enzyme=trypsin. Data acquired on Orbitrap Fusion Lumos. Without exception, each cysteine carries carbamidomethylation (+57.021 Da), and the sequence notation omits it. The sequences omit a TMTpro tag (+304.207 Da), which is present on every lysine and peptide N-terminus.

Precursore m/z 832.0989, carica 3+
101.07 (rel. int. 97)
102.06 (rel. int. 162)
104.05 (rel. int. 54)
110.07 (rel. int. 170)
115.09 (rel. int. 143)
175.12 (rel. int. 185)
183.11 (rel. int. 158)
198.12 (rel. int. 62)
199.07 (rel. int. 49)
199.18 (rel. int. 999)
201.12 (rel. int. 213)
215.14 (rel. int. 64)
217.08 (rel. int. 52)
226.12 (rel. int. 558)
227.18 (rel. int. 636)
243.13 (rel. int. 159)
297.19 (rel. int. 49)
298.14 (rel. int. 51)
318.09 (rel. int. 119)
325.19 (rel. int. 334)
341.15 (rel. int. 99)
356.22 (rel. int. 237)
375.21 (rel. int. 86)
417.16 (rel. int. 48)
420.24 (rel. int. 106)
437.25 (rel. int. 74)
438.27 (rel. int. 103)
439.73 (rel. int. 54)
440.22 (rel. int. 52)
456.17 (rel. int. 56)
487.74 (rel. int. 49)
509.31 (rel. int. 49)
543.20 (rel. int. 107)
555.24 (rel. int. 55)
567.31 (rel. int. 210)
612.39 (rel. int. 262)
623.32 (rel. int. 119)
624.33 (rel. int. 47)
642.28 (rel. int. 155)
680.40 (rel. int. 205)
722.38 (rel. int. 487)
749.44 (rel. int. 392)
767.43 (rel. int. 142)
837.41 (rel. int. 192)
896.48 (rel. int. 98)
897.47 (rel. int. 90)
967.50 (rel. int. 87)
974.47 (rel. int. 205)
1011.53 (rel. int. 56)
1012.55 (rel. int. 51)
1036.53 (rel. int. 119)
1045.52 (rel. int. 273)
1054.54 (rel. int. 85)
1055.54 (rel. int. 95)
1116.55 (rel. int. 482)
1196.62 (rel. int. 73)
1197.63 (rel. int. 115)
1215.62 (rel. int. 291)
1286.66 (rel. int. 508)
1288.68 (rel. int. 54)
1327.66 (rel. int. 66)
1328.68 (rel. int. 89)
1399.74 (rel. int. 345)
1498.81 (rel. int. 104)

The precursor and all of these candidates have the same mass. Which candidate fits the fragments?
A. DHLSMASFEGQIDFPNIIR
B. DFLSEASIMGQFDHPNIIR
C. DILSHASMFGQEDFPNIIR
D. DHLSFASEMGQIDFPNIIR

B: DFLSEASIMGQFDHPNIIR.

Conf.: almost certain
Fragment annotation: 101.07 = immonium Q, 102.06 = immonium E, 104.05 = immonium M, 110.07 = immonium H, 175.12 = y1, 325.19 = internal PNI, 420.24 = b1, 438.27 = internal PNII, 567.31 = b2, 612.39 = y5, 680.40 = b3, 749.44 = y6, 767.43 = b4, 896.48 = b5, 967.50 = b6, 1011.53 = y8, 1036.53 = b7-H2O, 1054.54 = b7, 1055.54 = b7 isotope, 1196.62 = y10, 1327.66 = y11